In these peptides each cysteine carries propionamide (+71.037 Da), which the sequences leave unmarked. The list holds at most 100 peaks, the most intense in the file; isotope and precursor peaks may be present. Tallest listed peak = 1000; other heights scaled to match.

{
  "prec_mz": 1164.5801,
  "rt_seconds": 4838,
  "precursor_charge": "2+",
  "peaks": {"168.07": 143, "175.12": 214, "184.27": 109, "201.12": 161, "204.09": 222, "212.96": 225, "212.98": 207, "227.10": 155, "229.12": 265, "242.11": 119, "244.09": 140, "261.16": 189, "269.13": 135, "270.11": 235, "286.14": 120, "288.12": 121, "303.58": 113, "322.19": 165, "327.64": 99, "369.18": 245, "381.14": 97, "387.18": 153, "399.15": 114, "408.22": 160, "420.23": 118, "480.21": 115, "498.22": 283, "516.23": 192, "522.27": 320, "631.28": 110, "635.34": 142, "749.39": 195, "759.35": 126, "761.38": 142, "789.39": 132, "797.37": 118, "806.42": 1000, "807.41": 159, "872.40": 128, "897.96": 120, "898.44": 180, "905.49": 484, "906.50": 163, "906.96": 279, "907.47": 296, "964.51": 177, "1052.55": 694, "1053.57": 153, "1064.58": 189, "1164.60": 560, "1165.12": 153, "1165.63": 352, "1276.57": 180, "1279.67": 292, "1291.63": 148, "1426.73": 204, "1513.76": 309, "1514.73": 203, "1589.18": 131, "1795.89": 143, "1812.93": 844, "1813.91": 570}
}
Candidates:
* VEGTEPTTSFNLFVGNLNFNK	confident
Molecular formula: C105H158N26O34; Cleavages seen: 15 of 20; From protein: Nucleolin (NCL, E1B8K6); Taxon: Bos taurus; Neutral mass: 2327.146 Da
Identified fragments: 261.16 [y2] | 408.22 [y3] | 522.27 [y4] | 635.34 [y5] | 749.39 [y6] | 806.42 [y7] | 905.49 [y8] | 1052.55 [y9] | 1279.67 [y11] | 1426.73 [y12] | 1513.76 [y13] | 1812.93 [y16] | 906.96 [y16^2] | 229.12 [b2] | 286.14 [b3] | 387.18 [b4] | 516.23 [b5] | 789.39 [y7-NH3] | 1795.89 [y16-NH3] | 897.96 [y16-H2O^2] | 898.44 [y16-NH3^2] | 369.18 [b4-H2O] | 498.22 [b5-H2O] | 797.37 [b8-H2O] | 201.12 [a2] | 227.10 [EP internal] | 270.11 [EGT-H2O internal] | 288.12 [EGT internal] | 906.50 [y8 isotope] | 907.47 [y16^2 isotope]

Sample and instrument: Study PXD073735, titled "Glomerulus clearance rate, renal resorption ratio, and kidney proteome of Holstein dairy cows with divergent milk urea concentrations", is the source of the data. The sample was obtained from Bos taurus. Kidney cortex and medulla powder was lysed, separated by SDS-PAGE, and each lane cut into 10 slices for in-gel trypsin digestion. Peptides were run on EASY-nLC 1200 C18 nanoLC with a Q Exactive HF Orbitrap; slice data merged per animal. The sample: strain: German Holstein; material: kidney cortex and medulla; medium: total mixed ration, 15% crude protein. Proteins were cut into peptides with trypsin. Spectra were acquired on Q Exactive HF.